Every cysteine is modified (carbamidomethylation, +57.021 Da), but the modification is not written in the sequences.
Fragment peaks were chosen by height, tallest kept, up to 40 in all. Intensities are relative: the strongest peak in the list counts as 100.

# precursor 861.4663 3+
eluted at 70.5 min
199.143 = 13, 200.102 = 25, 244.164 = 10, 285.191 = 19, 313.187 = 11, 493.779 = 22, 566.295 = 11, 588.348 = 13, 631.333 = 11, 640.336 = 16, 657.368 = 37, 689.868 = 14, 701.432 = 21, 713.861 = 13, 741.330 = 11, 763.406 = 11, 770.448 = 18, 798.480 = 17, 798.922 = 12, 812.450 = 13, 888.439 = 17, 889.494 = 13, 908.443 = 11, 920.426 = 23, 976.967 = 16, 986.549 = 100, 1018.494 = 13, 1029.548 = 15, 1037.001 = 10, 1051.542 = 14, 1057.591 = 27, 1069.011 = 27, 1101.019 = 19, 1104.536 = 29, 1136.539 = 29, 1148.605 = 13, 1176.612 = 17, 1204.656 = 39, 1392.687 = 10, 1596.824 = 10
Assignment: DKHLDKLAQETVFAPGTAIEASLK
Confidence: possible
Next best: n/a
Neutral mass: 2581.377 Da
Peaks accounted for: 986.55 y10 | 1204.66 y12 | 1057.59 y11 | 493.78 y10(2+) | 640.34 b11(2+) | 689.87 b12(2+) | 889.49 y9 | 798.92 b14(2+) | 763.41 b13(2+) | 631.33 b11-H2O(2+) | 1596.82 b14
Probable co-eluting peptide: AAGLATM[+15.9949]ISTM[+15.9949]RPDIDNIDEYVR, 3+, precursor 862.09. Ions: 200.10 b3 | 313.19 b4 | 566.30 y4 | 908.44 y7

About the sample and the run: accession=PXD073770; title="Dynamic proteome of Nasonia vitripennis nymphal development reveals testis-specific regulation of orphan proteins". Species sampled: Nasonia vitripennis. For digestion, trypsin was used. Source instrument: Q Exactive HF.